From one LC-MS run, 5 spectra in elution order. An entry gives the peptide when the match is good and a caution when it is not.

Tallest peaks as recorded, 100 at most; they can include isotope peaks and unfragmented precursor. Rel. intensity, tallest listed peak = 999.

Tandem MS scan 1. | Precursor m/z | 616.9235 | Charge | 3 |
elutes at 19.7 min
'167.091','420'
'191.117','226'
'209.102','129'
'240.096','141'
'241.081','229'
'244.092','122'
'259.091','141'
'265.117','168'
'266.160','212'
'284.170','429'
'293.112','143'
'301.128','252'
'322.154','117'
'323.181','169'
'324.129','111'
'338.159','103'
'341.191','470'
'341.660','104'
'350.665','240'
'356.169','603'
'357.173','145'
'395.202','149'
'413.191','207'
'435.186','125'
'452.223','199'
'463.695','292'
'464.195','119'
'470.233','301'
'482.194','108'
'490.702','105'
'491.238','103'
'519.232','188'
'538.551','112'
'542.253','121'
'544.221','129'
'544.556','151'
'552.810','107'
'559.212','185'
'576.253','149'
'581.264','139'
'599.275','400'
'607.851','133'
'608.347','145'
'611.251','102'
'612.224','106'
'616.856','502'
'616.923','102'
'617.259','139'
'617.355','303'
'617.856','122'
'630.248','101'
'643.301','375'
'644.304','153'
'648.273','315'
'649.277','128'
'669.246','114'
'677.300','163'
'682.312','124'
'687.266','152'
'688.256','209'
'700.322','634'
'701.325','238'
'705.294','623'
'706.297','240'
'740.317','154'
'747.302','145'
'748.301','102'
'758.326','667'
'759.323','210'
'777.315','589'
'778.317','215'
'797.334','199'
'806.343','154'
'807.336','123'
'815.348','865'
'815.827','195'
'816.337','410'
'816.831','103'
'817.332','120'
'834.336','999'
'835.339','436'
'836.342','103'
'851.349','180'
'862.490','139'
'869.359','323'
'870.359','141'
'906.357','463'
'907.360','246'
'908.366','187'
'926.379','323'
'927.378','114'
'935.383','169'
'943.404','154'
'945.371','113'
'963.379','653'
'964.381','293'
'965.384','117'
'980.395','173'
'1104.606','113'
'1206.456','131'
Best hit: FAHYEEEQDTEEH[Carbamidomethyl]K (0.50); else FAHYEEEQDTEEHK[Carbamidomethyl] (0.20)
Too few site-determining ions to place the modification firmly.
Fragment assignments, taking the likeliest candidate:
* 191.117 = a_2
* 323.181 = y_2-H2O
* 338.159 = b_3-H2O
* 341.191 = y_2
* 341.660 = y_5-H2O(2+)
* 350.665 = y_5(2+)
* 356.169 = b_3
* 357.173 = b_3 isotope
* 452.223 = y_3-H2O
* 463.695 = y_7-NH3(2+)
* 464.195 = y_7-NH3(2+) isotope
* 470.233 = y_3
* 491.238 = a_4
* 519.232 = b_4
* 544.221 = y_12(3+)
* 544.556 = y_12(3+) isotope
* 559.212 = int. HYEE
* 581.264 = y_4-H2O
* 599.275 = y_4
* 611.251 = prec-NH3(3+)
* 616.923 = prec(3+)
* 617.259 = prec(3+) isotope
* 648.273 = b_5
* 649.277 = b_5 isotope
* 682.312 = y_5-H2O
* 700.322 = y_5
* 701.325 = y_5 isotope
* 747.302 = y_11(2+)
* 777.315 = b_6
* 778.317 = b_6 isotope
* 797.334 = y_6-H2O
* 815.348 = y_6
* 815.827 = y_12(2+)
* 851.349 = y_13(2+)
* 906.357 = b_7
* 907.360 = b_7 isotope
* 908.366 = b_7 2nd isotope
* 926.379 = y_7-NH3
* 927.378 = y_7-NH3 isotope
* 943.404 = y_7

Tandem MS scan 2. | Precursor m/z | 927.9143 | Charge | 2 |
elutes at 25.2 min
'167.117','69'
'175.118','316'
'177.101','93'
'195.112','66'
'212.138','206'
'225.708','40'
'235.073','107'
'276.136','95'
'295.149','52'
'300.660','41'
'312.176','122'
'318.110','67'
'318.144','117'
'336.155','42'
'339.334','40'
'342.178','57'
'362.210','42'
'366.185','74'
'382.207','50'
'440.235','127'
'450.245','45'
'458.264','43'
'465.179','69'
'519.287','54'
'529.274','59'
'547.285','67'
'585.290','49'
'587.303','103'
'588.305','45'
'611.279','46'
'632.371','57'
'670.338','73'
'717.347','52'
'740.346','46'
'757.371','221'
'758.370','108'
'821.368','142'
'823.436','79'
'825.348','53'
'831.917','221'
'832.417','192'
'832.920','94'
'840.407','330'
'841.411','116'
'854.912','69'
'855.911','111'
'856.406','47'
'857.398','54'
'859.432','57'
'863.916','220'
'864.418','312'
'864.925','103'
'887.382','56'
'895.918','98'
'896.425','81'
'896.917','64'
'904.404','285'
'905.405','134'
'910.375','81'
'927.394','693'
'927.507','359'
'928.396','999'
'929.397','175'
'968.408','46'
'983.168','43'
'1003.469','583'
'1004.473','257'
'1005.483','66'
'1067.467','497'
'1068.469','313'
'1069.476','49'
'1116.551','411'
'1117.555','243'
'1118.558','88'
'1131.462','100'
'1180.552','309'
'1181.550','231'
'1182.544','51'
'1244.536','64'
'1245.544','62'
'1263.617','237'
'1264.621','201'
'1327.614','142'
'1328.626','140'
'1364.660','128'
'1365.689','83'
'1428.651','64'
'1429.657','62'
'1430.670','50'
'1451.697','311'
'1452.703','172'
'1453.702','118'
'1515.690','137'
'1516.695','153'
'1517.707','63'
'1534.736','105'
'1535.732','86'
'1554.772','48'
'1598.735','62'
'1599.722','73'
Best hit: KM[Oxidation]STFLYM[Dioxidation]SMFQHR (0.30); else KM[Oxidation]STFLYMSM[Dioxidation]FQHR (0.10)
Too few site-determining ions to place the modification firmly.
Fragment assignments, taking the likeliest candidate:
* 175.118 = y_1
* 212.138 = b_2-CH4SO
* 276.136 = b_2
* 295.149 = y_2-NH3
* 312.176 = y_2
* 440.235 = y_3
* 547.285 = b_5-CH4SO
* 587.303 = y_4
* 588.305 = y_4 isotope
* 611.279 = b_5
* 823.436 = b_7-CH4SO
* 895.918 = prec-CH4SO(2+)
* 896.425 = prec-CH4SO(2+) isotope
* 968.408 = y_7
* 1131.462 = y_8
* 1244.536 = y_9
* 1245.544 = y_9 isotope

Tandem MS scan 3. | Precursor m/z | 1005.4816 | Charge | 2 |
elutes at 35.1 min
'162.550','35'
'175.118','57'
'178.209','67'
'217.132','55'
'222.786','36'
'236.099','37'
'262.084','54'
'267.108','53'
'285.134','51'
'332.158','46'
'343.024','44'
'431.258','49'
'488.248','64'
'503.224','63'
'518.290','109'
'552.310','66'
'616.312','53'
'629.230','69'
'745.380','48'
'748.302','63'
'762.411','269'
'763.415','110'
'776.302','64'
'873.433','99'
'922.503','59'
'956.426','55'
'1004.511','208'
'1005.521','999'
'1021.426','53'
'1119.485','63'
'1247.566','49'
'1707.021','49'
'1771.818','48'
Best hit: M[Oxidation]NTEHFMLVQPFSGNLK via the M+1 peak (0.90)
Fragment assignments:
* 262.084 = b_2
* 267.108 = int. EH
* 285.134 = int. HF
* 332.158 = int. PFS
* 431.258 = y_4
* 503.224 = int. PFSGN
* 518.290 = y_5
* 629.230 = b_5
* 745.380 = y_7-NH3
* 748.302 = a_6
* 762.411 = y_7
* 763.415 = y_7 isotope
* 776.302 = b_6
* 873.433 = y_8-NH3
* 956.426 = b_8-CH4SO
* 1119.485 = b_9
* 1247.566 = b_10

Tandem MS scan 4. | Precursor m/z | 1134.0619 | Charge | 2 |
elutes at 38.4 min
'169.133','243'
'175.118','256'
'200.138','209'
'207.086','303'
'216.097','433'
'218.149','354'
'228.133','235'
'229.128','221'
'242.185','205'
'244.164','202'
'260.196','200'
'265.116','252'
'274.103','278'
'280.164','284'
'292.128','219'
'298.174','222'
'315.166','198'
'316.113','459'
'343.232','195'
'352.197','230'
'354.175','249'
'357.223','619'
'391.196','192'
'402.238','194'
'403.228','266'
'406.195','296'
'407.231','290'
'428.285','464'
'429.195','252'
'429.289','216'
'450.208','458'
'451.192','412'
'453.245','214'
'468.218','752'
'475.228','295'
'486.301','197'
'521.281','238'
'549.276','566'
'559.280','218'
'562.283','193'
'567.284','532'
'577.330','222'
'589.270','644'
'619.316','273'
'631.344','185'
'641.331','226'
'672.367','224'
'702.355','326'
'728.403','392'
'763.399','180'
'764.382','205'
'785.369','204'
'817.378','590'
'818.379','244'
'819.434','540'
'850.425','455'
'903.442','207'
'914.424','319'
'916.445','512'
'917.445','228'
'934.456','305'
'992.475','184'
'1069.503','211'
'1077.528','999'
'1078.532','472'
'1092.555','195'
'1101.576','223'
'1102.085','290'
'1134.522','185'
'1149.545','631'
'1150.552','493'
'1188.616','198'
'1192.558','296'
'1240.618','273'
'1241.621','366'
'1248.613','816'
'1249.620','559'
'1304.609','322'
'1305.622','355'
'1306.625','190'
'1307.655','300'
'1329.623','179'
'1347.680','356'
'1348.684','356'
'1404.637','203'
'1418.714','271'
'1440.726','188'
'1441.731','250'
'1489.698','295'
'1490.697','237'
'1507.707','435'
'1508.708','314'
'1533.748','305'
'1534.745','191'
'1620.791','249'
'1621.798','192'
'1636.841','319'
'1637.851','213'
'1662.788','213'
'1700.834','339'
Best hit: NTVH[Oxidation]VPVTVYQVSGEYAM[Oxidation]IK (0.90)
Fragment assignments:
* 216.097 = b_2
* 242.185 = y_2-H2O
* 260.196 = y_2
* 274.103 = int. SGE
* 280.164 = int. PVT-H2O
* 298.174 = int. PVT
* 315.166 = b_3
* 343.232 = y_3-CH4SO
* 352.197 = int. VH[Oxidation]V
* 354.175 = int. TVH[Oxidation]
* 391.196 = int. VYQ
* 407.231 = y_3
* 450.208 = b_4-H2O
* 451.192 = b_4-NH3
* 453.245 = int. TVH[Oxidation]V
* 468.218 = b_4
* 549.276 = b_5-H2O
* 562.283 = y_10-H2O(2+)
* 567.284 = b_5
* 577.330 = y_5-CH4SO
* 619.316 = b_11-NH3(2+)
* 641.331 = y_5
* 702.355 = y_12(2+)
* 763.399 = b_7
* 850.425 = y_8-CH4SO
* 914.424 = y_8
* 1240.618 = y_11-CH4SO
* 1241.621 = y_11-CH4SO isotope
* 1304.609 = y_11
* 1305.622 = y_11 isotope
* 1306.625 = y_11 2nd isotope
* 1440.726 = b_13
* 1441.731 = b_13 isotope
* 1636.841 = y_15-CH4SO
* 1637.851 = y_15-CH4SO isotope
* 1700.834 = y_15

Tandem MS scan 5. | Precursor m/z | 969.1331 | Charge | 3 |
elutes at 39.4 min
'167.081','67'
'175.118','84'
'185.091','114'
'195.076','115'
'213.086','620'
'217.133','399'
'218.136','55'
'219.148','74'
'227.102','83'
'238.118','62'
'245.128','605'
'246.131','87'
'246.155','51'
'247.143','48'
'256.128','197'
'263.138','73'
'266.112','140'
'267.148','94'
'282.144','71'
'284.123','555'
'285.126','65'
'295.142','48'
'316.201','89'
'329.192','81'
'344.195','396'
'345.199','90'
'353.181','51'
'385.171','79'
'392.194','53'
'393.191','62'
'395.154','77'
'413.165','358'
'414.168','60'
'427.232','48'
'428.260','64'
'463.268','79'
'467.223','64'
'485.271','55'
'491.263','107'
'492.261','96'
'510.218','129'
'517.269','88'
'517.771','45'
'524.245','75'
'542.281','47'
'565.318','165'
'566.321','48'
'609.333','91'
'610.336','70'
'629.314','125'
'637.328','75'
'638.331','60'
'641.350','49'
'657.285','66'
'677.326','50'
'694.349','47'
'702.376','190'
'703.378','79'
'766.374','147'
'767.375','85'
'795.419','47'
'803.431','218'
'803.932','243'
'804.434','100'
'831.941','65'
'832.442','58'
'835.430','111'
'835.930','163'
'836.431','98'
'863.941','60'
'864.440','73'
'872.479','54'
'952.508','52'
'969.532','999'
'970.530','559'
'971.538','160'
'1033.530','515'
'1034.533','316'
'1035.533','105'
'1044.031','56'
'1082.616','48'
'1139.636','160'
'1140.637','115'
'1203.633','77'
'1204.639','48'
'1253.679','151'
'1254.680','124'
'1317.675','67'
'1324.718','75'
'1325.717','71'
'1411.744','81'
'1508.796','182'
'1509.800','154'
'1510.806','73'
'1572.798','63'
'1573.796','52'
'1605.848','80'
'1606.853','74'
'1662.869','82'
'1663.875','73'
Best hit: [Delta:H(2)C(2)]-EGAEPFVFFEGPPSANGLPGIHHVM[Oxidation]AR (0.90)
Fragment assignments:
* 175.118 = y_1
* 185.091 = a_2
* 195.076 = b_2-H2O
* 213.086 = b_2
* 238.118 = y_4-NH3(2+)
* 246.155 = y_2
* 256.128 = a_3
* 266.112 = b_3-H2O
* 282.144 = int. PPS
* 284.123 = b_3
* 285.126 = b_3 isotope
* 329.192 = y_3-CH4SO
* 344.195 = int. PFV
* 345.199 = int. PFV isotope
* 353.181 = int. PPSA
* 385.171 = a_4
* 393.191 = y_3
* 395.154 = b_4-H2O
* 413.165 = b_4
* 414.168 = b_4 isotope
* 428.260 = y_4-CH4SO
* 467.223 = int. PPSAN
* 485.271 = y_9-CH4SO(2+)
* 491.263 = int. PFVF
* 510.218 = b_5
* 517.269 = y_9(2+)
* 517.771 = y_9(2+) isotope
* 524.245 = int. PPSANG
* 542.281 = int. PGIHH
* 565.318 = y_5-CH4SO
* 566.321 = y_5-CH4SO isotope
* 629.314 = y_5
* 638.331 = int. PFVFF
* 641.350 = int. PGIHHV
* 657.285 = b_6
* 702.376 = y_6-CH4SO
* 703.378 = y_6-CH4SO isotope
* 766.374 = y_6
* 767.375 = int. PFVFFE
* 803.431 = y_16-CH4SO(2+)
* 803.932 = y_16-CH4SO(2+) isotope
* 804.434 = y_16-CH4SO(2+) 2nd isotope
* 831.941 = y_17-CH4SO(2+)
* 832.442 = y_17-CH4SO(2+) isotope
* 835.430 = y_16(2+)
* 835.930 = y_16(2+) isotope
* 836.431 = y_16(2+) 2nd isotope
* 863.941 = y_17(2+)
* 864.440 = y_17(2+) isotope
* 872.479 = y_8-CH4SO
* 969.532 = y_9-CH4SO
* 970.530 = y_9-CH4SO isotope
* 971.538 = y_9-CH4SO 2nd isotope
* 1033.530 = y_9
* 1034.533 = y_9 isotope
* 1035.533 = y_9 2nd isotope
* 1082.616 = y_10-CH4SO
* 1139.636 = y_11-CH4SO
* 1140.637 = y_11-CH4SO isotope
* 1203.633 = y_11
* 1204.639 = y_11 isotope
* 1253.679 = y_12-CH4SO
* 1254.680 = y_12-CH4SO isotope
* 1317.675 = y_12
* 1324.718 = y_13-CH4SO
* 1325.717 = y_13-CH4SO isotope
* 1411.744 = y_14-CH4SO
* 1508.796 = y_15-CH4SO
* 1509.800 = y_15-CH4SO isotope
* 1510.806 = y_15-CH4SO 2nd isotope
* 1572.798 = y_15
* 1573.796 = y_15 isotope
* 1605.848 = y_16-CH4SO
* 1606.853 = y_16-CH4SO isotope
* 1662.869 = y_17-CH4SO
* 1663.875 = y_17-CH4SO isotope

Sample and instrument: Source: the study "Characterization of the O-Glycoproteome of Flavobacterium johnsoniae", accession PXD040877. Origin (species): Flavobacterium johnsoniae UW101. Cells fractionated into membrane, soluble and culture fluid; SDS-PAGE, 12 gel bands excised, in-gel trypsin digestion; label-free LC-MS/MS on Orbitrap Fusion Lumos. The protease here was trypsin. Instrument of acquisition: Orbitrap Fusion Lumos.